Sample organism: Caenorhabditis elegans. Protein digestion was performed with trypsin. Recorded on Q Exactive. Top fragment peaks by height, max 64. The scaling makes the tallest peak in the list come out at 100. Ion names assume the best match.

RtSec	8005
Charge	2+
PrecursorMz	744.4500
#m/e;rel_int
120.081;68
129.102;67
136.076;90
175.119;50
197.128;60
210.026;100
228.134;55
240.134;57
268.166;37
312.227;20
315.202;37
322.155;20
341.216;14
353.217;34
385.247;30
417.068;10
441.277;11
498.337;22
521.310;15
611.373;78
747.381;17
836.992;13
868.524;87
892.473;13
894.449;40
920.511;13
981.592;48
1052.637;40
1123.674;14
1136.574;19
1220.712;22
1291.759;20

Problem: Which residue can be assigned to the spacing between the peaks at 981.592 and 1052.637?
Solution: The spacing comes out at 71.045. That corresponds to alanine (A), residue mass 71.037.

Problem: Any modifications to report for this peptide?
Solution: None to report.

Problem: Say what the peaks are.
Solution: {"y1 +R": 175.119, "y4 +PII": 498.337, "y8": 868.524, "y9 +L": 981.592, "y10 +A": 1052.637, "y11 +A": 1123.674, "y12 +P": 1220.712, "y13 +A": 1291.759, "b2 +VP": 197.128, "b3 +A": 268.166, "APA internal": 240.134, "PAAL internal": 353.217}

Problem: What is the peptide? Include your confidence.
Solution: VPAPAALGDVVPIIR, probability 0.99

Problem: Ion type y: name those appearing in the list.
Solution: y1, y4, y8, y9, y10, y11, y12 and y13.

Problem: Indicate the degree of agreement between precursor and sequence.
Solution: Calculated m/z: 744.4509; error: -1.1 ppm.